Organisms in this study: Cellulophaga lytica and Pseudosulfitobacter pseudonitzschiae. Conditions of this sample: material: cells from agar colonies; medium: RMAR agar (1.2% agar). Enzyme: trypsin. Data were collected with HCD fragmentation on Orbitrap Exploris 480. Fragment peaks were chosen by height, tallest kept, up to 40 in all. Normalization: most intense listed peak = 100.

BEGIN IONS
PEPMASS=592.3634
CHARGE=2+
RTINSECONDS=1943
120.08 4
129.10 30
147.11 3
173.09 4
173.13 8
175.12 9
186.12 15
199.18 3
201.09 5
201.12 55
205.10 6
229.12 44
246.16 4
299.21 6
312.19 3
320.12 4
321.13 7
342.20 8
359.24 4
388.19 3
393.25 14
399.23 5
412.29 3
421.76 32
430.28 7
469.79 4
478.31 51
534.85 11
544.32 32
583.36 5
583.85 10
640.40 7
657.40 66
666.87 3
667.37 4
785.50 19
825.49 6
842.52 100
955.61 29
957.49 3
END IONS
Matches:
* DLLGKLNAIAR: 99%
Elemental formula: C52H94N16O15; Precursor error: +3.2 ppm; Intensity explained: 85%; Bond coverage: 10 of 10; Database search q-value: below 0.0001; Protein: branched-chain-amino-acid transaminase (Celly_3182, F0REI4); Location: 269-279; Precursor neutral mass: 1182.712 Da
Labelled peaks:
175.12: y1
186.12: GK internal
201.12: a2
229.12: b2
246.16: y2
312.19: b6-NH3²⁺
342.20: b3
359.24: y3
393.25: y7²⁺
399.23: b4
412.29: LLGK internal
421.76: y8²⁺
430.28: y4
469.79: b9²⁺
478.31: y9²⁺
534.85: y10²⁺
544.32: y5
583.36: precursor-H2O²⁺
583.85: precursor-NH3²⁺
640.40: b6
657.40: y6
785.50: y7
825.49: b8
842.52: y8
955.61: y9